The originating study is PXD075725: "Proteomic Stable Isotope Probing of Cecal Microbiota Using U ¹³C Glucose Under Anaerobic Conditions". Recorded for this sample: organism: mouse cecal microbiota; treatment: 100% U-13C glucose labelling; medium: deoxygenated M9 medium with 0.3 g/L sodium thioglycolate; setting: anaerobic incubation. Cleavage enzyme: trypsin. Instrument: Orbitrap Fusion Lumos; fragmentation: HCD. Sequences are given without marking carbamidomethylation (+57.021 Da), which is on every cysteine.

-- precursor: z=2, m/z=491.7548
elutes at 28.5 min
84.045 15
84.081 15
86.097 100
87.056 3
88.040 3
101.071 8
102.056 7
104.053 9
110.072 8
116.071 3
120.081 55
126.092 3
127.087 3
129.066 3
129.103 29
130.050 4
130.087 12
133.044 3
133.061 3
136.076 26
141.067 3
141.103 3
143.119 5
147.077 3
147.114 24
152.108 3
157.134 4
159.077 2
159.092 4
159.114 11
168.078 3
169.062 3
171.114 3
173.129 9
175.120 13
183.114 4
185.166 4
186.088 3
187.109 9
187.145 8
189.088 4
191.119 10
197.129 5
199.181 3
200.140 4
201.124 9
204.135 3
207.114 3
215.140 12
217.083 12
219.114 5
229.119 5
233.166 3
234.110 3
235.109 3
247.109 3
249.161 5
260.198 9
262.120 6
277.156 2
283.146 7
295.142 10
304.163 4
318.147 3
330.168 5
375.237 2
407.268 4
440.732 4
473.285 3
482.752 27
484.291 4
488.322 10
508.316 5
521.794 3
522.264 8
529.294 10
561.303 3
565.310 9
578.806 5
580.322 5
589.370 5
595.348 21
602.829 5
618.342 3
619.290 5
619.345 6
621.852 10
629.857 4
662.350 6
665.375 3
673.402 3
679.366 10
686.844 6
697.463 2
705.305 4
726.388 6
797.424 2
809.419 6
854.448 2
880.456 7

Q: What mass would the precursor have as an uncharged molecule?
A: Neutral mass = 2 × (m/z − 1.00728) = 981.495 Da.

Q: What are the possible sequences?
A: QGAMSTFLK
Probability: 99%

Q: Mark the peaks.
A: 84.05 = Q-NH3 immonium; 84.08 = K-NH3 immonium; 86.10 = L/I immonium; 101.07 = a1; 104.05 = M immonium; 120.08 = F immonium; 129.10 = y1-H2O; 130.09 = y1-NH3; 147.11 = y1; 168.08 = b2-H2O; 169.06 = b2-NH3; 186.09 = b2; 260.20 = y2; 407.27 = y3; 482.75 = precursor-H2O^2; 508.32 = y4; 595.35 = y5; 705.31 = b7-H2O; 726.39 = y6; 797.42 = y7; 854.45 = y8

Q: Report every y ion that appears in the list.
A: y1, y2, y3, y4, y5, y6, y7 and y8.